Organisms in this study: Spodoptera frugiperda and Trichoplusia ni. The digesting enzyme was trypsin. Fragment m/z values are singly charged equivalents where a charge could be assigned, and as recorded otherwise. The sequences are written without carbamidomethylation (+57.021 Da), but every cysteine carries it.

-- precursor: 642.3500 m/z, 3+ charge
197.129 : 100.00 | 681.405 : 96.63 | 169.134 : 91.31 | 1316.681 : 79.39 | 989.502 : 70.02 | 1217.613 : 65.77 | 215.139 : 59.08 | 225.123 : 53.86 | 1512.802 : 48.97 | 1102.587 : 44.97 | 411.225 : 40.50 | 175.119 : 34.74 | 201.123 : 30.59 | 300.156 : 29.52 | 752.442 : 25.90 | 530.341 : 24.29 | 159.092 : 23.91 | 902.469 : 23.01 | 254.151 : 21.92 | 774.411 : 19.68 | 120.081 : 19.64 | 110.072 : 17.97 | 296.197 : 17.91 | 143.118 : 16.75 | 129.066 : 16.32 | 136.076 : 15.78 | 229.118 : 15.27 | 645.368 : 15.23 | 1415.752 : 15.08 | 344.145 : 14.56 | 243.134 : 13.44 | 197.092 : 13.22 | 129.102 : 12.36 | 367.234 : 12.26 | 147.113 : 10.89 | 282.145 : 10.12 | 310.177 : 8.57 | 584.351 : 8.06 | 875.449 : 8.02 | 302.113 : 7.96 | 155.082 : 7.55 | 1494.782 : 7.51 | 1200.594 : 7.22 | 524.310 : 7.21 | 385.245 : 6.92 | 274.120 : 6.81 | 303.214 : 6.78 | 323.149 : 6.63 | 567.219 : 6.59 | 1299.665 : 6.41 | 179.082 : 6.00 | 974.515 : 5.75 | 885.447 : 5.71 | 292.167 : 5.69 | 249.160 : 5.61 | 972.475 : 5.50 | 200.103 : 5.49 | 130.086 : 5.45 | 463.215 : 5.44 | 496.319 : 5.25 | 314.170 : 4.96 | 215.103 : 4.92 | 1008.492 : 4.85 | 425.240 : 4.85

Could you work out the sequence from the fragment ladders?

Precursor record: m/z 642.3500 | charge 3+ | neutral mass 1924.028 Da.

y series, read from the C-terminus, beginning at water plus a proton (19.018):
y1 175.119: +156.101 = R
y2 303.214: +128.095 = K
y4 530.341: +227.127 = a gap (could be A + R, or L/I + N, or Q + V, in either order)
y5 645.368: +115.027 = D
y6 774.411: +129.043 = E
y7 902.469: +128.058 = Q
y8 989.502: +87.033 = S
y9 1102.587: +113.085 = L/I
y10 1217.613: +115.026 = D
y11 1316.681: +99.068 = V
y12 1415.752: +99.071 = V
y13 1512.802: +97.050 = P
Step from the last y ion to MH+: 412.23 = unidentified residues

From a start of one proton (1.007), the b ions read from the N-terminal end:
b2 243.134: +242.127 = a gap (could be E + L/I, or K + N, in either order)
b3 300.156: +57.022 = G

Given the precursor mass, the b ion at 300.156 and the y ion at 1512.802 break bonds that are 113.08 apart: L/I

What the steps support is <gap 242.127>GLPVVDLSQED<gap 227.127>KR; they leave the rest open. Each L may be isoleucine.

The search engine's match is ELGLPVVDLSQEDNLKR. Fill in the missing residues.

242.127 = EL (calculated 242.127)
227.127 = NL (calculated 227.127)
Whole peptide: calculated 1924.027 Da, measured 1924.028.

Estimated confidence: 99%
Marked peaks: y1 +R at 175.119, y2 +K at 303.214, y4 +NL at 530.341, y5 +D at 645.368, y6 +E at 774.411, y7 +Q at 902.469, y8 +S at 989.502, y9 +L at 1102.587, y10 +D at 1217.613, y11 +V at 1316.681, y12 +V at 1415.752, y13 +P at 1512.802, b2 +EL at 243.134, b3 +G at 300.156, y7-NH3 at 885.447, y8-NH3 at 972.475, y10-NH3 at 1200.594, y11-NH3 at 1299.665, y13-H2O at 1494.782, b2-H2O at 225.123, b3-H2O at 282.145, a2 at 215.139, internal PV-CO at 169.134, internal PV at 197.129, internal LS at 201.123, internal VD at 215.103, internal DL at 229.118, internal PVV at 296.197, internal VVD at 314.170, internal GLPV at 367.234, internal PVVD at 411.225, internal PVVDL at 524.310